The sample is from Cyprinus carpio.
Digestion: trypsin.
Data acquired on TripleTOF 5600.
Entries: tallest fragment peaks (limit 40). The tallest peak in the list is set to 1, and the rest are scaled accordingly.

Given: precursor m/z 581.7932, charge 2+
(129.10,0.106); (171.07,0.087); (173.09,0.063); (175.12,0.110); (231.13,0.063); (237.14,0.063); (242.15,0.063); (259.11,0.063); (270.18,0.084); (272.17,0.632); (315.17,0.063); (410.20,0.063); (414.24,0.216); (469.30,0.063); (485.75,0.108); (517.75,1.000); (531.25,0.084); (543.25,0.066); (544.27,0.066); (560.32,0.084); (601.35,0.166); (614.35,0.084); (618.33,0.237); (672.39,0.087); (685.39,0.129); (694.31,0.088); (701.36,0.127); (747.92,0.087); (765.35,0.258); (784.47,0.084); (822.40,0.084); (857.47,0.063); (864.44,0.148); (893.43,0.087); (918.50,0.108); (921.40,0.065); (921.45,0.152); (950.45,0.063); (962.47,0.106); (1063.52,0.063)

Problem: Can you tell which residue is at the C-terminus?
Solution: Arginine (R)

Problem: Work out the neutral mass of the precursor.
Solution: Computed: 1161.572 Da. Method: (m/z − 1.00728) × 2.

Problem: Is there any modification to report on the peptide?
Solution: The answer is no.

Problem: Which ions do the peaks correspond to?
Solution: 175.12 y1+ +R, 272.17 y2+ +P, 531.25 y5+ +SGD, 694.31 y6+ +Y, 893.43 y8+ +AQ, 1063.52 y10+ +GL, 270.18 b3+ +VGL, 701.36 b7-H2O+, 129.10 a2+, 242.15 int. GLA

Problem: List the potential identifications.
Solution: VGLAQYSGDPR [95%]

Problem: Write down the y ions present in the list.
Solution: y1, y2, y5, y6, y8 and y10.

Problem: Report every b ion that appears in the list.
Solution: b3.

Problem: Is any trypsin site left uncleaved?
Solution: Missed cleavages: none.